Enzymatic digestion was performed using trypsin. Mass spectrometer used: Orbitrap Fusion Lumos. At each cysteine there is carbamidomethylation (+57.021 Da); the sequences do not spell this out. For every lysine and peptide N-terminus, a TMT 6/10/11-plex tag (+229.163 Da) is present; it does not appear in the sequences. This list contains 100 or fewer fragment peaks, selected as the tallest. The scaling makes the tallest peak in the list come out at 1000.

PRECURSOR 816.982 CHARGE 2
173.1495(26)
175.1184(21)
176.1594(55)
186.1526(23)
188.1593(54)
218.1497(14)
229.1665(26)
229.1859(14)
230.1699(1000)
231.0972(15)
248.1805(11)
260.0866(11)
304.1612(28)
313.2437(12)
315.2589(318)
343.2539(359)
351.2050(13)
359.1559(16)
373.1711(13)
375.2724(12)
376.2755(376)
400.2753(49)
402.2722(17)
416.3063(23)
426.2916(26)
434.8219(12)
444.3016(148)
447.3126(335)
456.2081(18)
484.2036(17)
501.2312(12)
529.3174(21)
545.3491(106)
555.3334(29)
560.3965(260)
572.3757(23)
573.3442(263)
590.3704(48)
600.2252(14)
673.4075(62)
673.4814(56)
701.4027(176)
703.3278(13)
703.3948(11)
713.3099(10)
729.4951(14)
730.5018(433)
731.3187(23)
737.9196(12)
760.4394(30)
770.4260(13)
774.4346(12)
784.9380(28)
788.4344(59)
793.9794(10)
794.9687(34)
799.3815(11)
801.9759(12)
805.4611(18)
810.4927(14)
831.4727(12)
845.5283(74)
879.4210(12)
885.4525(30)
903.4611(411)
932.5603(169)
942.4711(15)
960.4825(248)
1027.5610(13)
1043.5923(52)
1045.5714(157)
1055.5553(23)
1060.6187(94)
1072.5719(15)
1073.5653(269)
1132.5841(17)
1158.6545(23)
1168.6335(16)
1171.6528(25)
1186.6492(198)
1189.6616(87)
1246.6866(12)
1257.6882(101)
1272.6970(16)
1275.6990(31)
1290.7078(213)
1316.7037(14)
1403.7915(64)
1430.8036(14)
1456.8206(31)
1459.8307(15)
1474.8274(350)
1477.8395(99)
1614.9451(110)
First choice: ITEQSDGLLAK
Estimated confidence: confident, 99%
Modifications: only the fixed ones
Explained intensity: 80%
Measured neutral mass: 1631.949 Da
Order taken from the database: none
Assigned peaks:
y1	376.2755
y2	447.3126
y3	560.3965
y4	673.4814
y5	730.5018
y6	845.5283
y7	932.5603
y8	1060.6187
y9	1189.6616
y10	1290.7078
b1	343.2539
b2	444.3016
b3	573.3442
b4	701.4027
b5	788.4344
b6	903.4611
b7	960.4825
b8	1073.5653
b9	1186.6492
b10	1257.6882
y8-NH3	1043.5923
y9-H2O	1171.6528
y10-H2O	1272.6970
b2-H2O	426.2916
b3-H2O	555.3334
b5-H2O	770.4260
b6-H2O	885.4525
b7-H2O	942.4711
b8-H2O	1055.5553
b9-H2O	1168.6335
a1	315.2589
a2	416.3063
a3	545.3491
a4	673.4075
a5	760.4394
a8	1045.5714
a9	1158.6545
internal TE	231.0972
internal SDG	260.0866
internal TEQ	359.1559
internal SDGL	373.1711
intact tag	230.1699